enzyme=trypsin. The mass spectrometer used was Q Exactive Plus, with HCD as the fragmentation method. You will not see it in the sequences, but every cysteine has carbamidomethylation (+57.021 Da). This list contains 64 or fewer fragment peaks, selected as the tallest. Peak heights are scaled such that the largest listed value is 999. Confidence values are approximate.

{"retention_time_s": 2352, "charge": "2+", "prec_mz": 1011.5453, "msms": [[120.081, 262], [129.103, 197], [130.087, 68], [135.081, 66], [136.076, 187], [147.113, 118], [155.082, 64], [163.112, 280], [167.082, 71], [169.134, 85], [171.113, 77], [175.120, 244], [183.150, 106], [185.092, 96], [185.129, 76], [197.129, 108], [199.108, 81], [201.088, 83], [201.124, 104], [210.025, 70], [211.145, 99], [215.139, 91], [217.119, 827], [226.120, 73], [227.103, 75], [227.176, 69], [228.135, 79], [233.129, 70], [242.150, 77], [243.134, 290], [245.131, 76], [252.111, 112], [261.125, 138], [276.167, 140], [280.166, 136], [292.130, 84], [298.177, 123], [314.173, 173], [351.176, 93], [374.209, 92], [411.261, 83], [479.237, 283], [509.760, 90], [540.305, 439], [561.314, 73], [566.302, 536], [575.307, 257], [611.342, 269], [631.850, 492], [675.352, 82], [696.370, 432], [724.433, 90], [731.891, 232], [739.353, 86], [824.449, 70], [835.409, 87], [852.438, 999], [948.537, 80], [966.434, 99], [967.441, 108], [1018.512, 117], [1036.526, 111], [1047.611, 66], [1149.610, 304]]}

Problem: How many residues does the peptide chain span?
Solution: Its length is 18 residues.

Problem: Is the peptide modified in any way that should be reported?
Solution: None.

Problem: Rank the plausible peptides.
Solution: NHVQPYIPSILEALMVPT - near certain

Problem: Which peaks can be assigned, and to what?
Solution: 217.119 y2 +PT, 252.111 b2 +NH, 351.176 b3 +V, 479.237 b4 +Q, 739.353 b6 +PY, 852.438 b7 +I, 1036.526 b9 +PS, 1149.610 b10 +I, 575.307 b10^2, 631.850 b11^2 +L, 696.370 b12^2 +E, 731.891 b13^2 +A, 199.108 y2-H2O, 298.177 y3-H2O, 835.409 b7-NH3, 1018.512 b9-H2O, 509.760 b9-H2O^2, 566.302 b10-H2O^2, 824.449 a7, 167.082 internal PS-H2O, 169.134 internal VP-CO, 183.150 internal IP-CO, 185.092 internal PS, 185.129 internal AL, 197.129 internal VP, 201.088 internal EA, 201.124 internal SI, 211.145 internal IP, 215.139 internal LE-CO, 226.120 internal QP, 227.176 internal IL, 228.135 internal VQ, 233.129 internal PY-CO, 243.134 internal LE, 245.131 internal LM, 261.125 internal PY, 314.173 internal LEA, 374.209 internal PYI, 411.261 internal IPSI, 540.305 internal PSILE, 611.342 internal PSILEA, 136.076 imm Y

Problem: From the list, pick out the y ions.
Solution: y2.

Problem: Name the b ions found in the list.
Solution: b2, b3, b4, b6, b7, b9, b10, b11, b12 and b13.

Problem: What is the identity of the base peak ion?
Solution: m/z 852.438 = b7; the first 7 residues (NHVQPYI), charge 1+.